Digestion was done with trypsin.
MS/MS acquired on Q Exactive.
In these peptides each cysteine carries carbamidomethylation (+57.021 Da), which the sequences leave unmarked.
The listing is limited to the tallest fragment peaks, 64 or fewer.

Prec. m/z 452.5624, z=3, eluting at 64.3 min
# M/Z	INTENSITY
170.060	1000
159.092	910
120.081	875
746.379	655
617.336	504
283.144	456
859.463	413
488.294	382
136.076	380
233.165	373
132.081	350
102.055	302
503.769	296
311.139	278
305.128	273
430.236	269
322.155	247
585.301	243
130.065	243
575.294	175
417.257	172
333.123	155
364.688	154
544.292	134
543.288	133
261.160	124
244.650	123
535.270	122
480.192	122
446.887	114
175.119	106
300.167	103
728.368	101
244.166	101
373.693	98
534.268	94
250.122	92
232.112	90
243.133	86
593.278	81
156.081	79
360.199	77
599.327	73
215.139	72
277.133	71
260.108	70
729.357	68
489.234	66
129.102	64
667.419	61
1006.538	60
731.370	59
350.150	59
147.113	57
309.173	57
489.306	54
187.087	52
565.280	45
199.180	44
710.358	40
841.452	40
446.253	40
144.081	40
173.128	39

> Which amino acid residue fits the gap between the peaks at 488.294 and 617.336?
Measured gap 129.042 versus residue mass 129.043: a match to glutamate (E).

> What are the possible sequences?
WYFLEEANRK 0.99

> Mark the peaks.
102.055 imm. E; 120.081 imm. F; 129.102 y1-H2O; 136.076 imm. Y; 147.113 y1; 159.092 imm. W; 215.139 int LE-CO; 233.165 int FL-CO; 243.133 int LE; 244.650 y4++; 261.160 int FL; 283.144 int YF-CO; 300.167 y5-H2O++; 309.173 y5++; 311.139 int YF; 322.155 a2; 350.150 b2; 364.688 y6-H2O++; 373.693 y6++; 417.257 y3; 430.236 y7++; 446.887 parent-NH3+++; 488.294 y4; 503.769 y8++; 585.301 y9++; 599.327 y5-H2O; 617.336 y5; 728.368 y6-H2O; 729.357 y6-NH3; 746.379 y6; 841.452 y7-H2O; 859.463 y7; 1006.538 y8

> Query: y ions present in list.
y1, y3, y4, y5, y6, y7, y8 and y9.

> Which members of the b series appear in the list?
b2.

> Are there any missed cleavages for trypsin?
The chain stayed uncut after R9, which makes 1.